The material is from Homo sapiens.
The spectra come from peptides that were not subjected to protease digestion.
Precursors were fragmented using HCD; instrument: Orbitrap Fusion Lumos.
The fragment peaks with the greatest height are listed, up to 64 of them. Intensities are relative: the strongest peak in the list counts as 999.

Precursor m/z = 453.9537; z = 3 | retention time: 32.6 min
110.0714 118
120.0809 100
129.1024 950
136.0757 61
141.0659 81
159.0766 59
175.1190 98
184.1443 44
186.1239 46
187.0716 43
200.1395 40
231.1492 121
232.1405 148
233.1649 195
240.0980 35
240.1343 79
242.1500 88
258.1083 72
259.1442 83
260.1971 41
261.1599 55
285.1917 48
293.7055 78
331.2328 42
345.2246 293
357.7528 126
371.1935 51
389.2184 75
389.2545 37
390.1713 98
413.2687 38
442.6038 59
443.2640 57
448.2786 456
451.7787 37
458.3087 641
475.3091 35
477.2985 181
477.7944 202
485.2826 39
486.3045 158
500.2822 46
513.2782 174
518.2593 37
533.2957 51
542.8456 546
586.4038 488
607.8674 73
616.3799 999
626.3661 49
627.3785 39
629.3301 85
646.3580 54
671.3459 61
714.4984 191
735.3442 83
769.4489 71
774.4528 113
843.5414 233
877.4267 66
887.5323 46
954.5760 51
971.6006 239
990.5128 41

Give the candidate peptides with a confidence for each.
KFIQEKKLIGR
Conf.: 0.99

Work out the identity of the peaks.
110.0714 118 none
120.0809 100 imm(F)
129.1024 950 none
136.0757 61 none
141.0659 81 none
159.0766 59 none
175.1190 98 y1
184.1443 44 none
186.1239 46 b3-H2O(2+)
187.0716 43 none
200.1395 40 none
231.1492 121 none
232.1405 148 y2
233.1649 195 FI-CO internal
240.0980 35 QE-H2O internal
240.1343 79 none
242.1500 88 IQ internal
258.1083 72 QE internal
259.1442 83 b2-NH3
260.1971 41 none
261.1599 55 FI internal
285.1917 48 y5-NH3(2+)
293.7055 78 y5(2+)
331.2328 42 none
345.2246 293 y3
357.7528 126 y6(2+)
371.1935 51 IQE internal
389.2184 75 FIQ internal
389.2545 37 b3
390.1713 98 none
413.2687 38 y7-H2O(2+)
442.6038 59 none
443.2640 57 b7-NH3(2+)
448.2786 456 precursor-NH3(3+)
451.7787 37 b7(2+)
458.3087 641 y4
475.3091 35 none
477.2985 181 y8-H2O(2+)
477.7944 202 y8-NH3(2+)
485.2826 39 none
486.3045 158 y8(2+)
500.2822 46 b4-NH3
513.2782 174 none
518.2593 37 FIQE internal
533.2957 51 none
542.8456 546 y9(2+)
586.4038 488 y5
607.8674 73 y10-NH3(2+)
616.3799 999 y10(2+)
626.3661 49 none
627.3785 39 none
629.3301 85 b5-NH3
646.3580 54 b5
671.3459 61 none
714.4984 191 y6
735.3442 83 none
769.4489 71 none
774.4528 113 b6
843.5414 233 y7
877.4267 66 none
887.5323 46 none
954.5760 51 y8-NH3
971.6006 239 y8
990.5128 41 none

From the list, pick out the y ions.
y1, y2, y3, y4, y5, y6, y7, y8, y9 and y10.

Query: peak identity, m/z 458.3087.
The ion observed at m/z 458.3087 is y4. It represents the last 4 residues (LIGR), charge 1+.

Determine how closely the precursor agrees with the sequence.
Computed m/z 453.9539, giving -0.4 ppm error.